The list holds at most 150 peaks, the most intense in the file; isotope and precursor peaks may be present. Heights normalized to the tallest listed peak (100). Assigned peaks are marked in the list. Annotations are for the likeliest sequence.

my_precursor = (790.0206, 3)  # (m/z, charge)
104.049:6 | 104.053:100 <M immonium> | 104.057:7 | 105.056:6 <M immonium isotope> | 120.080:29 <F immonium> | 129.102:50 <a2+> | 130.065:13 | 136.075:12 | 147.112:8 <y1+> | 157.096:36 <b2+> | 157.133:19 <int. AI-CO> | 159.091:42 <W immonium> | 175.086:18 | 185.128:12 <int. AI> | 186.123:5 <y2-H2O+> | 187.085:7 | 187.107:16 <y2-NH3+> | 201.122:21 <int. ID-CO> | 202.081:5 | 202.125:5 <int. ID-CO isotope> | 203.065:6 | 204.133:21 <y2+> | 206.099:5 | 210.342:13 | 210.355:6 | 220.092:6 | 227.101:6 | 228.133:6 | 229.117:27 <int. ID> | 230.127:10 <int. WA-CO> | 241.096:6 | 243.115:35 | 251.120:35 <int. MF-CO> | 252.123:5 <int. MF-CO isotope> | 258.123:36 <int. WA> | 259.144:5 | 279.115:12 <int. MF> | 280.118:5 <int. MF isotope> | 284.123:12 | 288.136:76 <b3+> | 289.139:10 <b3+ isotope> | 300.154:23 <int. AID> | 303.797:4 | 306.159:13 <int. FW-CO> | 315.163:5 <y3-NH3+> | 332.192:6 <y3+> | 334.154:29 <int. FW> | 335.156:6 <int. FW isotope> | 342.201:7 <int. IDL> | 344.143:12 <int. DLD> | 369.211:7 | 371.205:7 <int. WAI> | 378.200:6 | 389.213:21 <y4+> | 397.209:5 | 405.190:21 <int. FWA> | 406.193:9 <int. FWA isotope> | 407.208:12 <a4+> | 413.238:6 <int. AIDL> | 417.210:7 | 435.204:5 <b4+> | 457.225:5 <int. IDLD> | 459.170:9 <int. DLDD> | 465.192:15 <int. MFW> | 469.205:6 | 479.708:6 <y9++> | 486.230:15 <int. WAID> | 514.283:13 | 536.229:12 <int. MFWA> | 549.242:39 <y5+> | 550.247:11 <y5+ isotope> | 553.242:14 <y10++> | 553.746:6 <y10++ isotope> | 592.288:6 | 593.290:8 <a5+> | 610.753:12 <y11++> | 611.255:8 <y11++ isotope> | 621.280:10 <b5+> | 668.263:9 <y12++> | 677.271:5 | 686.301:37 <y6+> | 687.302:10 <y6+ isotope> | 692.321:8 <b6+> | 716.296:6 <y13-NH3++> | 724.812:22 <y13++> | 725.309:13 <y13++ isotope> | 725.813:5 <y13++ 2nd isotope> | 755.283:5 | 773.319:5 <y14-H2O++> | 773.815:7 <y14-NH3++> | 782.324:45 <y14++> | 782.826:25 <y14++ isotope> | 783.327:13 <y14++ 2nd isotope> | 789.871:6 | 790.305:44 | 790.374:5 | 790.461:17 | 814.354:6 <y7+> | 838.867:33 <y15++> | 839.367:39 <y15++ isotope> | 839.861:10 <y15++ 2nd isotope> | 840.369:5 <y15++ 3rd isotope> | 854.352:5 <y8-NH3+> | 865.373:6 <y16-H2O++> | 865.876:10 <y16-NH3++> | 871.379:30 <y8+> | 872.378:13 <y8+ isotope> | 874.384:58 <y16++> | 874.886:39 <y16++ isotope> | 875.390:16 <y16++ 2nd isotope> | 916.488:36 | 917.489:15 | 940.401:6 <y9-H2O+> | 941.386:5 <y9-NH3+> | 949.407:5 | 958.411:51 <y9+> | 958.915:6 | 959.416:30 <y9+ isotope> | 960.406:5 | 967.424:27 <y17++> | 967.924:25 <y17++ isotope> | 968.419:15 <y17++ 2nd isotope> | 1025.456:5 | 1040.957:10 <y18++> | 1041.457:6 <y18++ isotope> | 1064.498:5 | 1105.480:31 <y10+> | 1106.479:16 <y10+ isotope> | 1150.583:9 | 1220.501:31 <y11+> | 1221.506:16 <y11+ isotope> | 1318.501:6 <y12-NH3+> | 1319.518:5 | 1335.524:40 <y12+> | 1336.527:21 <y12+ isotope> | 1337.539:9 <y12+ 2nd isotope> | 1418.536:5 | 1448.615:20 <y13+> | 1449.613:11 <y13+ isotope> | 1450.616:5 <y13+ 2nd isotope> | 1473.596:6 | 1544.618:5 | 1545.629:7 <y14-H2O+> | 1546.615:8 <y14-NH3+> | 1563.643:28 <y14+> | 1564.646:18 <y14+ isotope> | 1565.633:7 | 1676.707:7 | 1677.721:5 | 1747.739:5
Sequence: GVMFWAIDLDDFSGQHC(cam)GQGK
Match confidence: confident, 99%
Close rivals: none close
Modified residues: carbamidomethylation on C17 | Chemical formula: C104H150N28O32S2 | Calculated mass: 2367.0412 Da | Matched intensity: 81% | Bond coverage: 19 of 20 | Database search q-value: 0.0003 | Neutral mass: 2367.040 Da | Residues whose order the peaks leave open: G1-V2

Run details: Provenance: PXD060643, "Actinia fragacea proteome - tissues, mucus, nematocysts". The sample material stems from Actinia fragacea. Conditions of this sample: extract: SDT buffer protein extract, trypsin digest. Digestion enzyme: trypsin. Acquisition was done on Q Exactive HF.